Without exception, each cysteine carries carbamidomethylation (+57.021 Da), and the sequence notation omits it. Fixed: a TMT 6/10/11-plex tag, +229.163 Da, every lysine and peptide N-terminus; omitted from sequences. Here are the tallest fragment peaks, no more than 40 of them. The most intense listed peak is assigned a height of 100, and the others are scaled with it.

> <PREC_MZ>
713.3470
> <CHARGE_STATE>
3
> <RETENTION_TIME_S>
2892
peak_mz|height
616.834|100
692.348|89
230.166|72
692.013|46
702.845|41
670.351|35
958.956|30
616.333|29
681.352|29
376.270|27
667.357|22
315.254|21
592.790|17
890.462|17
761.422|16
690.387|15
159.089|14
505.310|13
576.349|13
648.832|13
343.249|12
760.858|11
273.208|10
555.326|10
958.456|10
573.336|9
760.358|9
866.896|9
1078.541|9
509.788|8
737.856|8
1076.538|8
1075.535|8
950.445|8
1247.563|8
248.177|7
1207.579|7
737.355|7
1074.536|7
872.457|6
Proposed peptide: LM[Oxidation]EN[Deamidated]GRWDEANAEK (0.98)
Modifications: oxidation on M2 and deamidation on N4; Elemental formula: C85[13C]8H146N22[15N]2O31S; Error: -15.1 ppm; Intensity explained: 56%; Source protein: Oxysterol-binding protein 1 (Osbp, Q3B7Z2); Position in protein: 721-734
Ion assignments:
692.348 → parent-CH4SO 3+ iso1
230.166 → intact tag
692.013 → parent-CH4SO 3+
702.845 → y10 2+
670.351 → b4-CH4SO
376.270 → y1
315.254 → a1
890.462 → y6
761.422 → y5
690.387 → y4
159.089 → imm(W)
505.310 → y2
576.349 → y3
343.249 → b1
760.858 → y11 2+ iso1
555.326 → b3-CH4SO
760.358 → y11 2+
872.457 → y6-H2O

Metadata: The sample was obtained from Mus musculus. Sample details: run type: fraction series; material: striatum; mixed conditions: vehicle + L-dopa and sitagliptin + L-dopa; fraction: fraction 01. The proteins underwent trypsin digestion. Which instrument and fragmentation? Orbitrap Exploris 240 and HCD.